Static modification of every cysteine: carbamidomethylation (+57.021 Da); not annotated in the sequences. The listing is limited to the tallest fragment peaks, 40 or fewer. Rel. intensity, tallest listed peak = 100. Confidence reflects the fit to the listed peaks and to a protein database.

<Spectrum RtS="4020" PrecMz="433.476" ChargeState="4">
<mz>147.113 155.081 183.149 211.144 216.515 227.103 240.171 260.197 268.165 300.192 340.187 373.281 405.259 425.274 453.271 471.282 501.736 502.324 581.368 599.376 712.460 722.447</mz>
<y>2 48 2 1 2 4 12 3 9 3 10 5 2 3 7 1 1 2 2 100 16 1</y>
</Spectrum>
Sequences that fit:
1. LHEDHLEQVLEAAAR [low]
Measured neutral mass: 1729.875 Da
Peak annotations:
501.736	b8++

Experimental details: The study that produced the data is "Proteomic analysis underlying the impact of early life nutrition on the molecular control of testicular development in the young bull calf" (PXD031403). Organism: Bos taurus. Experimental condition: material: testes parenchyma. The proteins underwent trypsin digestion. Acquired on Q Exactive with HCD.